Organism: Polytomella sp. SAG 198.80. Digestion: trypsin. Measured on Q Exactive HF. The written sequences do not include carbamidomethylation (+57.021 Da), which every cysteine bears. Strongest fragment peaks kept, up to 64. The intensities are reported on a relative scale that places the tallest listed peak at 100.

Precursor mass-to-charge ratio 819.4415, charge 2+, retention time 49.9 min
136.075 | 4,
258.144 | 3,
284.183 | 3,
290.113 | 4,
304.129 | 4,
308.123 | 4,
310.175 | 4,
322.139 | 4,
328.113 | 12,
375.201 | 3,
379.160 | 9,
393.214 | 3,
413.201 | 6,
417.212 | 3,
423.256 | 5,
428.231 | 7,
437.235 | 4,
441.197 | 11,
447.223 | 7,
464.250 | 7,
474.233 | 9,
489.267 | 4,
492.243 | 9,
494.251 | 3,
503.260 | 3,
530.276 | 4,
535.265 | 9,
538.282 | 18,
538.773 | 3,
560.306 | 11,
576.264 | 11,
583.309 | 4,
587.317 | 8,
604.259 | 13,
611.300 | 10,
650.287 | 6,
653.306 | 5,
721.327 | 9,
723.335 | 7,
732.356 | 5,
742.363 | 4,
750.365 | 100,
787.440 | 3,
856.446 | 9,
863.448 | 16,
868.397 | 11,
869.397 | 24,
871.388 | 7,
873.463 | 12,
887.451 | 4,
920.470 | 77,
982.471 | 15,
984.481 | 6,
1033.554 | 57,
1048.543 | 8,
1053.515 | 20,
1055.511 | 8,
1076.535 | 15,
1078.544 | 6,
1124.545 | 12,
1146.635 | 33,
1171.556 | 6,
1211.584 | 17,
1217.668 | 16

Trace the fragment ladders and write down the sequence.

The uncharged mass of the precursor at m/z 819.4415 (2+) is 1636.868 Da.

y ions read from the C-terminal end; the starting point is water plus a proton (19.018):
y2 310.175: +291.157 = a gap consistent with K + Y
y3 423.256: +113.081 = L/I
y4 538.282: +115.026 = D
y5 653.306: +115.024 = D
y6 750.365: +97.059 = P
y7 863.448: +113.083 = L/I
y8 920.470: +57.022 = G
y9 1033.554: +113.084 = L/I
y10 1146.635: +113.081 = L/I
y11 1217.668: +71.033 = A
From the final y ion to the full peptide (MH+): 420.21 = a gap (residues unknown)

The b ladder begins at 1.007 (a proton) and is read from the N-terminus:
b? 258.144: +257.137 = a gap consistent with E + K, or R + T
b? 492.243: +234.099 = a gap consistent with A + Y, or F + S, or H + P

Joining the ladders at b 258.144 and y 1217.668: 163.07 = Y

Partial sequence: [gap 257.137]YALLGLPDDL[gap 291.157]. L is written for L/I.

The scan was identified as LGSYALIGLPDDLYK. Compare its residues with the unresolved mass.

257.137: LGS, 257.138 by calculation
291.157: YK, 291.158 by calculation
The peptide's calculated mass is 1636.871 Da.

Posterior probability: 0.99
Peak annotations:
Y immonium: 136.075
b3: 258.144
GSY-H2O internal: 290.113
SYA-H2O internal: 304.129
GSY internal: 308.123
y2: 310.175
SYA internal: 322.139
PDD internal: 328.113
GSYA internal: 379.160
y3: 423.256
LPDD internal: 441.197
a5: 464.250
b5-H2O: 474.233
b5: 492.243
y4: 538.282
b6-H2O: 587.317
PDDLY internal: 604.259
y5: 653.306
y6-H2O: 732.356
y6: 750.365
y7: 863.448
y8: 920.470
y9: 1033.554
y10: 1146.635
y11: 1217.668